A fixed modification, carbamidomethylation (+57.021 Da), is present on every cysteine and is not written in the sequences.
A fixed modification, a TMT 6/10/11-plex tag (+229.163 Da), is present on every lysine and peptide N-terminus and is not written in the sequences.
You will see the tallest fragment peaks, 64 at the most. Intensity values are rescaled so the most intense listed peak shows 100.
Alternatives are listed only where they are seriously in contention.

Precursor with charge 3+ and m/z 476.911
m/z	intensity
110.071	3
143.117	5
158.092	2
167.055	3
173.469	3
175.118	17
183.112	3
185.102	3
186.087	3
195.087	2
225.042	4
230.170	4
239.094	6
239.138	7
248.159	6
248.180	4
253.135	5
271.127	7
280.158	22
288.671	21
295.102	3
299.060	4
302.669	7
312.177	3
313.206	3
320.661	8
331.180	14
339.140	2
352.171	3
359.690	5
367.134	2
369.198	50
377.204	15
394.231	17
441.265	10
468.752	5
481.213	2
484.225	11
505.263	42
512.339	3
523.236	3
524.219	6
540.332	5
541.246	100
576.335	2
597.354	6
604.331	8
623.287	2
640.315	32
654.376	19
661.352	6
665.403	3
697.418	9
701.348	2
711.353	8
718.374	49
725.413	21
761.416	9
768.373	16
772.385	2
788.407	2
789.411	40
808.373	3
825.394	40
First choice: M(+15.99)QVGGAVGDGHR
Confidence: 0.99
Molecular formula: C55[13C]4H98N19[15N]O19S
Share of listed intensity explained: 77%
From protein: Mitochondrial thiamine pyrophosphate carrier 1 (CTHT_0033220, G0S5J9)
Location: 358-369
Taxon: Chaetomium thermophilum
Precursor neutral mass: 1427.711 Da
Order taken from the database: none
Peaks accounted for: 541.246 [y5]; 369.198 [y3]; 718.374 [b5]; 505.263 [b2]; 789.411 [b6]; 825.394 [y9]; 640.315 [y6]; 725.413 [b6-CH4SO]; 654.376 [b5-CH4SO]; 175.118 [y1]; 768.373 [y8]; 377.204 [b1]; 484.225 [y4]; 441.265 [b2-CH4SO]; 761.416 [a6]; 604.331 [b3]; 711.353 [y7]; 320.661 [y6 2+]; 271.127 [y5 2+]; 661.352 [b4]; 597.354 [b4-CH4SO]; 524.219 [y5-NH3]; 540.332 [b3-CH4SO]; 230.170 [whole tag]; 110.071 [immonium H]; 808.373 [y9-NH3]; 523.236 [y5-H2O]; 312.177 [y2]; 352.171 [y3-NH3]; 186.087 [internal GGA]; 185.102 [y3 2+]; 576.335 [a3]; 701.348 [b5-NH3]; 623.287 [y6-NH3]; 158.092 [y1-NH3]; 367.134 [internal GDGH]; 195.087 [internal GH]; 772.385 [b6-NH3]

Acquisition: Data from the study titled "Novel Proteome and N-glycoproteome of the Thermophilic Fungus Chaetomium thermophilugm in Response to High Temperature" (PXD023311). The sample is from Thermochaetoides thermophila. Digest: trypsin. The instrument was Q Exactive Plus, and the fragmentation method was HCD.